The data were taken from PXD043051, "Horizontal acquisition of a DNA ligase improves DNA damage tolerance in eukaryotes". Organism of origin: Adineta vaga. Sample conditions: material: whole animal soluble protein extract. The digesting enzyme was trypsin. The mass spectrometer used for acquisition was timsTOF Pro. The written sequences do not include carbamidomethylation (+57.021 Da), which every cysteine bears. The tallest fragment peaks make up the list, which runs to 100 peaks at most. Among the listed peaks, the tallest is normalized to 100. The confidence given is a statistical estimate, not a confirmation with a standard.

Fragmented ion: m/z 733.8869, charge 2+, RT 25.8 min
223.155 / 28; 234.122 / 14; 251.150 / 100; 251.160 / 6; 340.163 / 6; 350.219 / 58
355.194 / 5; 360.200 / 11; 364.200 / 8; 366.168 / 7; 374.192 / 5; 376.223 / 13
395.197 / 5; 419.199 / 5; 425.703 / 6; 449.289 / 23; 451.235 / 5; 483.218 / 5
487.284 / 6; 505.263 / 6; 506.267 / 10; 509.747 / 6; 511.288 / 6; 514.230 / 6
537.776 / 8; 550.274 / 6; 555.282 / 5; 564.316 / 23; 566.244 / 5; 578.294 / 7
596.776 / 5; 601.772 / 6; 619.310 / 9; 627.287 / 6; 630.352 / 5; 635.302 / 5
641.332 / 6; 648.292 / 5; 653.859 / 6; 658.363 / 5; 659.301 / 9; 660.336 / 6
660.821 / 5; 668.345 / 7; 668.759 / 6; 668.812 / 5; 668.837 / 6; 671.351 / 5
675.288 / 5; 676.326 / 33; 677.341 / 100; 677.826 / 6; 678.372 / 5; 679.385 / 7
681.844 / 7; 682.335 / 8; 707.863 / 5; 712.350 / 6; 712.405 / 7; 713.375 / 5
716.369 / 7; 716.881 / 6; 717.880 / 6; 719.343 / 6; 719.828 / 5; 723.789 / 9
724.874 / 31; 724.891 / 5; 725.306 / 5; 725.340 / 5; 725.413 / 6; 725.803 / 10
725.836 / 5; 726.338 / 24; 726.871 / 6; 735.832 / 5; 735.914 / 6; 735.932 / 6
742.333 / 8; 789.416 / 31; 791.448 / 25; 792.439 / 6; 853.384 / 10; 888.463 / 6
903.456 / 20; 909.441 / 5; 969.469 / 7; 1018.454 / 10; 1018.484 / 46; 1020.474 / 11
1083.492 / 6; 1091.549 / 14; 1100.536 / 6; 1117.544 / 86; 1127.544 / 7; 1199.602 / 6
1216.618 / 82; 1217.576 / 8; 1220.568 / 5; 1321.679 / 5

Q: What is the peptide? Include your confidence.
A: LHVVDNLGNEQTK, confident, 99%

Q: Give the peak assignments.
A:
376.22: y3+
505.26: y4+
619.31: y5+
676.33: y6+
789.42: y7+
903.46: y8+
1018.48: y9+
509.75: y9++
1117.54: y10+
1216.62: y11+
677.34: y12++
251.15: b2+
350.22: b3+
449.29: b4+
564.32: b5+
791.45: b7+
1091.55: b10+
660.82: b12++
659.30: y6-NH3+
1100.54: y10-NH3+
550.27: y10-H2O++
1199.60: y11-NH3+
668.35: y12-H2O++
668.84: y12-NH3++
223.16: a2+
724.87: prec-H2O++
451.24: internal-HVVD

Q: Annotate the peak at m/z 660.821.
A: The signal at m/z 660.821 corresponds to b12++, namely the first 12 residues (LHVVDNLGNEQT), charge 2+.

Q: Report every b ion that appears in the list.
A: b2, b3, b4, b5, b7, b10 and b12.

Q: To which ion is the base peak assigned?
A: The ion y12++ accounts for m/z 677.341: the last 12 residues (HVVDNLGNEQTK), charge 2+.